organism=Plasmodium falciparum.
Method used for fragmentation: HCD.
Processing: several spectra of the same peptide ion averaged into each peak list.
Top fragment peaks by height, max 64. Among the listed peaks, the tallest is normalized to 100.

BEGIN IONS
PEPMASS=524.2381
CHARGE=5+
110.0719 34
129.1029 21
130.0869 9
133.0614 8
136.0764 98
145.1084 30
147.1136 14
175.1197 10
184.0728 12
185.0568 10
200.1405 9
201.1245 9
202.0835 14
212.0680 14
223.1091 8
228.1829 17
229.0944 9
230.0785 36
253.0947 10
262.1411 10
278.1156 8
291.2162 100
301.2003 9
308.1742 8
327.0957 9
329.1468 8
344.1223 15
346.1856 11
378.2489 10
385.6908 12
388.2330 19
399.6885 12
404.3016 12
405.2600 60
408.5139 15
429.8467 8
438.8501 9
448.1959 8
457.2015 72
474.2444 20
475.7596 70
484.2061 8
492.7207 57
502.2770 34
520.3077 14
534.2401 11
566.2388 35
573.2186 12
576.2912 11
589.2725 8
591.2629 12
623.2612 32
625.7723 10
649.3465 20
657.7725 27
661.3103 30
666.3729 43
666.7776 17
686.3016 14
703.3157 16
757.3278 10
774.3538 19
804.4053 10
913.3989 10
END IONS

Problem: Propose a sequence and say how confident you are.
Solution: [iTRAQ4plex]-YTHDHDAM[Oxidation]NSYNDNIFNNK[iTRAQ4plex]
Confidence: 99%
Alternatives: none close

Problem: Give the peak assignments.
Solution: 291.2162 = y1; 405.2600 = y2; 666.3729 = y4; 308.1742 = b1; 661.3103 = b4; 399.6885 = b5 2+; 913.3989 = b6; 457.2015 = b6 2+; 492.7207 = b7 2+; 566.2388 = b8 2+; 623.2612 = b9 2+; 666.7776 = b10 2+; 388.2330 = y2-NH3; 502.2770 = y3-NH3; 649.3465 = y4-NH3; 448.1959 = b6-H2O 2+; 657.7725 = b10-H2O 2+; 184.0728 = internal-NS-H2O; 202.0835 = internal-NS; 229.0944 = internal-NN; 230.0785 = internal-ND; 253.0947 = internal-HD; 278.1156 = internal-YN; 344.1223 = internal-NDN; 110.0719 = immonium H; 136.0764 = immonium Y; 145.1084 = intact tag

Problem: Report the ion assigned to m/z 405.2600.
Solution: The ion at m/z 405.2600 is y2, corresponding to the last 2 residues (NK), charge 1+.

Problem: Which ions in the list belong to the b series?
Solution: b1, b4, b5, b6, b7, b8, b9 and b10.

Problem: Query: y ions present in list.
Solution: y1, y2 and y4.